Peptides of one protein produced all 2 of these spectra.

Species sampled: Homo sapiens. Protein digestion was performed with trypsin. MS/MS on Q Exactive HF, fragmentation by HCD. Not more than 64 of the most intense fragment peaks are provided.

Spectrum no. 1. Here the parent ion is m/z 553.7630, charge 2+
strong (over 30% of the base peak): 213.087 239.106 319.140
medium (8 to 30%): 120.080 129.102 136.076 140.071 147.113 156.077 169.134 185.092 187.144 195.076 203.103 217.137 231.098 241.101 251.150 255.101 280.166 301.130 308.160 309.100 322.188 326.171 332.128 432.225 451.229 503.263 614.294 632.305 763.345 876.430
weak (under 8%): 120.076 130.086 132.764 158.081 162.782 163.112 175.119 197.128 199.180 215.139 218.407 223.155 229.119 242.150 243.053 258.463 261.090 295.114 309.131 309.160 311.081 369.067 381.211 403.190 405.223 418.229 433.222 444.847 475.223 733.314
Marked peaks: {"319.140": "y2", "432.225": "y3", "503.263": "y4", "632.305": "y5", "763.345": "y6", "876.430": "y7", "231.098": "b2", "475.223": "b4", "301.130": "y2-H2O", "614.294": "y5-H2O", "213.087": "b2-H2O", "326.171": "b3-H2O", "203.103": "a2", "322.188": "internal ALH", "332.128": "internal MEA", "451.229": "internal EALH", "136.076": "imm(Y)"}
Best hit: ETLMEALHY
Match confidence: 99%
Competing matches: none found

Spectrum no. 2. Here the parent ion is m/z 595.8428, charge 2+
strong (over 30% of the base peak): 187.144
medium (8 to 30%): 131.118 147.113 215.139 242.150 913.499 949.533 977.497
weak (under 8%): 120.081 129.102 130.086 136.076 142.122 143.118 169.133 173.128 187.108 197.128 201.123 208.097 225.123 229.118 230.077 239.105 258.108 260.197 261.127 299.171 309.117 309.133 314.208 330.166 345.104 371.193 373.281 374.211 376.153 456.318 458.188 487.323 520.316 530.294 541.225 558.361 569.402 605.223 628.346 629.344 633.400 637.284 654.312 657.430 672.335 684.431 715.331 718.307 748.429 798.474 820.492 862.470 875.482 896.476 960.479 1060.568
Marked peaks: {"147.113": "y1", "260.197": "y2", "373.281": "y3", "487.323": "y4", "558.361": "y5", "657.430": "y6", "820.492": "y7", "949.533": "y8", "242.150": "b2", "371.193": "b3", "129.102": "y1-H2O", "130.086": "y1-NH3", "1060.568": "y9-NH3", "530.294": "y9-H2O++", "225.123": "b2-NH3", "299.171": "internal ANL", "136.076": "imm(Y)"}
Best hit: LQEYVANLLK
Match confidence: 99%
Competing matches: none found

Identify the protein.
Exportin-1 (XPO1, O14980).

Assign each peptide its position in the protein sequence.
ETLMEALHY (345-353), LQEYVANLLK (974-983).

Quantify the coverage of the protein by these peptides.
The peptides cover 19 of the 1071 residues, i.e. 2%.